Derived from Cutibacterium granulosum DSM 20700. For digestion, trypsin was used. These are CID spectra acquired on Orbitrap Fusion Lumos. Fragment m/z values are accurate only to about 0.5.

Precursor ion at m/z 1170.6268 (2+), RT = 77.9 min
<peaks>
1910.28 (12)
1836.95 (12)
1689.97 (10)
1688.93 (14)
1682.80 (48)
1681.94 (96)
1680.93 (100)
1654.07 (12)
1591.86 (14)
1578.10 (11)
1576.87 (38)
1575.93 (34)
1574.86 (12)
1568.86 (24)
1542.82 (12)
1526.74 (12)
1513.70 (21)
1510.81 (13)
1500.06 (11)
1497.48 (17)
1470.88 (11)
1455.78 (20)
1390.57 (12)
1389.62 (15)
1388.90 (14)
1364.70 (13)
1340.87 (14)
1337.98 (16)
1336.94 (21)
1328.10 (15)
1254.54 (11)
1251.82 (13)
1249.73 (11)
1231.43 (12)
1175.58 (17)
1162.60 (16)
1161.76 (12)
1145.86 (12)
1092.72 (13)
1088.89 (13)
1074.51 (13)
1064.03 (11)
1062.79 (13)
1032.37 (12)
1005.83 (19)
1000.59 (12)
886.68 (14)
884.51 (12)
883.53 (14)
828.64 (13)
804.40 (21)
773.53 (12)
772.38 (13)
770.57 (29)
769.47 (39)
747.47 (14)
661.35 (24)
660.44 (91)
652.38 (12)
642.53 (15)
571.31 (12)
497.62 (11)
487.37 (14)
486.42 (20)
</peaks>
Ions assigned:
- 660.44: y6
- 886.68: y8 +LL
- 1000.59: y9 +N
- 1092.72: y19^2+
- 571.31: b5
- 1680.93: b14
- 1175.58: b10-18
- 1161.76: precursor-18^2+
- 661.35: y6 isotope
- 1681.94: b14 isotope
Matches:
1. REEVGFIFQSFNLLPMLTAK (90%)
Elemental formula: C109H170N26O29S; Error: +1.8 ppm; Explained intensity: 31%; Bonds covered: 5 of 19; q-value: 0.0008; Order not fixed by the main ion series: E2-G5, F6-F11, P15-K20